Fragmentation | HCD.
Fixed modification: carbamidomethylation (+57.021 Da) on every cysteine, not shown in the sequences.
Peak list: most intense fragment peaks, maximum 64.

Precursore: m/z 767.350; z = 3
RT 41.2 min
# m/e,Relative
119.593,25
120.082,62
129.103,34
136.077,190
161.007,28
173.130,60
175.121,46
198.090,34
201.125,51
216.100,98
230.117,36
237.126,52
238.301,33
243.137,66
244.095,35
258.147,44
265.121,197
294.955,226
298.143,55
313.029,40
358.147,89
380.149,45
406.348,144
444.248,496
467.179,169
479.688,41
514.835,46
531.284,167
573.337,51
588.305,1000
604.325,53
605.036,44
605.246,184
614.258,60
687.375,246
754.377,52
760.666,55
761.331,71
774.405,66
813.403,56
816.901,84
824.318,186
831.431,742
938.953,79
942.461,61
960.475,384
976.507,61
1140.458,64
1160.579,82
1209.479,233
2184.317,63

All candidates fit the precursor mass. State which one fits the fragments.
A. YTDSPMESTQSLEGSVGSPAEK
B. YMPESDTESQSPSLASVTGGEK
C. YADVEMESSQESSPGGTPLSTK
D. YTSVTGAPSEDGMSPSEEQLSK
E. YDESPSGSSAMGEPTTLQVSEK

Pick A, YTDSPMESTQSLEGSVGSPAEK. In terms of matched b and y ions, the counts are 13 for A, 1 for B, 2 for C, 2 for D and 0 for E.

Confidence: high, 99%
Interpreted peaks: y4 at 444.248 | y5 at 531.284 | y6 at 588.305 | y7 at 687.375 | y8 at 774.405 | y9 at 831.431 | y10 at 960.475 | y12 at 1160.579 | b2 at 265.121 | b3 at 380.149 | b4 at 467.179 | b7 at 824.318 | b10 at 1140.458 | y1-H2O at 129.103 | y2-H2O at 258.147 | y10-H2O at 942.461 | b11-H2O at 1209.479 | a2 at 237.126 | internal SL-CO at 173.130 | internal QS-H2O at 198.090 | internal SL at 201.125 | internal QS at 216.100 | internal TQ at 230.117 | internal LE at 243.137 | internal PAE at 298.143 | internal PME at 358.147 | immonium Y at 136.077